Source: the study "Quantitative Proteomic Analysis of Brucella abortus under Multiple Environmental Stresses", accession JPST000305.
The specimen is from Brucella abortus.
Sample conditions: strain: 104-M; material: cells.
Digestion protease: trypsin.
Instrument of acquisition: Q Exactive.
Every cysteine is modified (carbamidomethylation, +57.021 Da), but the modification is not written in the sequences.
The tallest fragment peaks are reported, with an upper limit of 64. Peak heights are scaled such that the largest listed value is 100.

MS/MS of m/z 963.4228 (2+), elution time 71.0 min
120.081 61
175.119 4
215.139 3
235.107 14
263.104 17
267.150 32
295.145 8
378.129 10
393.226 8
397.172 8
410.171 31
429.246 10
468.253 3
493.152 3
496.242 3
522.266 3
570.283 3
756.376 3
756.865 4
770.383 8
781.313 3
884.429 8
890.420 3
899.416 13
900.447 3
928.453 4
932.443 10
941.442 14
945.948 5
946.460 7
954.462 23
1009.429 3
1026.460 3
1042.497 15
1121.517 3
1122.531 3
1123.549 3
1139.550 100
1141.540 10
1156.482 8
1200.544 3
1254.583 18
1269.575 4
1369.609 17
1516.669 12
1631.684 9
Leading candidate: FFDFDDPSANTFEFAR (prob. 99%)
Monoisotopic mass: 1924.8268 Da; Mass error: +2.2 ppm; Matched intensity: 71%; Backbone bonds with an ion: 11 of 15; Protein: Type I restriction enzyme endonuclease subunit (hsdR, Q578W6); Location: 115-130; Protein's organism: Brucella abortus; Observed mass: 1924.831 Da; Residues whose order the peaks leave open: S8-A9, T11-F12, F14-A15
Annotated peaks: 120.08 (imm(F)); 175.12 (y1); 235.11 (internal-FD-28); 263.10 (internal-FD); 267.15 (a2); 295.15 (b2); 378.13 (internal-DFD); 393.23 (y3); 410.17 (b3); 522.27 (y4); 570.28 (y10(2+)); 770.38 (y6); 884.43 (y7); 1042.50 (y9); 1122.53 (y10-17); 1139.55 (y10); 1254.58 (y11); 1369.61 (y12); 1516.67 (y13); 1631.68 (y14)